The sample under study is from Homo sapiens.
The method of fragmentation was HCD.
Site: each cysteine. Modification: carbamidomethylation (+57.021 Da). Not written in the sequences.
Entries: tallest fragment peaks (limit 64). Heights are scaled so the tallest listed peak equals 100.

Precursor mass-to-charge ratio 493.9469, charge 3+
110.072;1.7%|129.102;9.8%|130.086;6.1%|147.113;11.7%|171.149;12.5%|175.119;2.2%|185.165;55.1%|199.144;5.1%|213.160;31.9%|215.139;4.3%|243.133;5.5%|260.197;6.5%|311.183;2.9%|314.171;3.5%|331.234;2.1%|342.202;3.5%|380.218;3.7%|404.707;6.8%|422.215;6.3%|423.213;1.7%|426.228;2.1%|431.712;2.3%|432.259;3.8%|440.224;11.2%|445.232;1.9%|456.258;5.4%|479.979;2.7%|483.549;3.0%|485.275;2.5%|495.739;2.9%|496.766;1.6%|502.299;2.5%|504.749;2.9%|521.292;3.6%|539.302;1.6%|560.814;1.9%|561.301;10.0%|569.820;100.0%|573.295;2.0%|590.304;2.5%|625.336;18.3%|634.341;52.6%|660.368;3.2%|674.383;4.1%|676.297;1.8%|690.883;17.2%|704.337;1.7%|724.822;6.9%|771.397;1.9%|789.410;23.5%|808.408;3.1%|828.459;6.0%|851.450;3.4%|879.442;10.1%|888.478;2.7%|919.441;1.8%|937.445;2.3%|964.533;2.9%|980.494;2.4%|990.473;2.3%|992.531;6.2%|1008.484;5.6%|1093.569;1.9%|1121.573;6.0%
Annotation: 147.113 y1 | 260.197 y2 | 331.234 y3 | 502.299 y5 | 660.368 y7 | 828.459 y9 | 521.292 y11++ | 569.820 y12++ | 380.218 y12+++ | 634.341 y13++ | 690.883 y14++ | 213.160 b2 | 342.202 b3 | 129.102 y1-H2O | 130.086 y1-NH3 | 485.275 y5-NH3 | 560.814 y12-H2O++ | 561.301 y12-NH3++ | 625.336 y13-H2O++ | 185.165 a2 | 215.139 int LE-CO | 243.133 int LE | 311.183 int PGR | 440.224 int EPGR
Peptide call: VLEPGRPASAGNALK - 99%
PTMs: none | Formula: C64H110N20O20 | Calculated mass: 1478.8205 Da | Precursor mass error: -1.1 ppm | Intensity explained: 69% | Protein: Reticulon-4 receptor (RTN4R, Q9BZR6) | Species: Homo sapiens | Measured neutral mass: 1478.819 Da